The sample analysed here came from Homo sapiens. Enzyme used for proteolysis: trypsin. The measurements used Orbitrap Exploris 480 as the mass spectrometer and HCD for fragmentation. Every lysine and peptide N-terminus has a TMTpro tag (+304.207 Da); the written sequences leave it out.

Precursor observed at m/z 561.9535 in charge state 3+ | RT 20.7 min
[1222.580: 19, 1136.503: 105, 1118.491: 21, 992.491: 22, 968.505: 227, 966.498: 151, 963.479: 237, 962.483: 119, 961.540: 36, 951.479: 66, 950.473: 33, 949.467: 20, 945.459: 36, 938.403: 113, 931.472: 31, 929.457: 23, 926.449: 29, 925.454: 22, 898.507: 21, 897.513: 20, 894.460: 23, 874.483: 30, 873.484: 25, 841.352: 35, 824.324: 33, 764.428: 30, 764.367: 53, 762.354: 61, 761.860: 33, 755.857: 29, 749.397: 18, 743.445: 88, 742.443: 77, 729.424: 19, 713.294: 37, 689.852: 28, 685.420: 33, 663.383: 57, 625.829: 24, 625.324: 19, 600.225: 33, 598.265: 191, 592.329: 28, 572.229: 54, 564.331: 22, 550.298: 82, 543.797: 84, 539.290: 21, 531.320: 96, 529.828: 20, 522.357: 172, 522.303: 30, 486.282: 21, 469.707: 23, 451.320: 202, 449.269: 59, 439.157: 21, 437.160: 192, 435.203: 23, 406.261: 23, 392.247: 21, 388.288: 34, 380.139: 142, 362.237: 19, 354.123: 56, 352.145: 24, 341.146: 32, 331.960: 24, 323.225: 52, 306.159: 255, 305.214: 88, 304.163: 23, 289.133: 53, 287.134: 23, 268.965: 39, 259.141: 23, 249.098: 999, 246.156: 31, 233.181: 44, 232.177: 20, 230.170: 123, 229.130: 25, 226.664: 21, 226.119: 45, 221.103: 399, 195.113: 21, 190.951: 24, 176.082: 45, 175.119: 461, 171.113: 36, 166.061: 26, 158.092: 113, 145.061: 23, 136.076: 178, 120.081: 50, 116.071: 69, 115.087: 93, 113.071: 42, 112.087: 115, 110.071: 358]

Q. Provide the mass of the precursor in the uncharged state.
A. 1682.839 Da, calculated as (m/z − 1.00728) × 3.

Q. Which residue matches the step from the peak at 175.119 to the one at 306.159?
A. Observed difference: 131.040. Matching residue: methionine (M). Residue mass: 131.040.

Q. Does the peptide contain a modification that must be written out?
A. None.

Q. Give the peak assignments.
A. {"112.087": "imm. R-NH3", "136.076": "imm. Y", "158.092": "y1-NH3", "175.119": "y1", "289.133": "y2-NH3", "305.214": "tag ion", "306.159": "y2", "341.146": "int PQD", "392.247": "b1", "435.203": "y3", "469.707": "y7 2+", "486.282": "b6 2+", "531.320": "b2-NH3", "543.797": "b7 2+", "598.265": "y4", "625.324": "b8 2+", "625.829": "b8 2+ M+1", "689.852": "b9 2+", "713.294": "y5", "729.424": "b4-NH3", "824.324": "y6-NH3", "841.352": "y6", "938.403": "y7", "1118.491": "y9-H2O", "1136.503": "y9"}

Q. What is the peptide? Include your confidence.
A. SRPTPQDYEMR
Certainty: very strong

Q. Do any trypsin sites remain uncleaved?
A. Missed cleavages: none.

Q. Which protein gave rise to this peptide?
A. Chromodomain-helicase-DNA-binding protein 8 (CHD8, Q9HCK8), residues 2034 to 2044.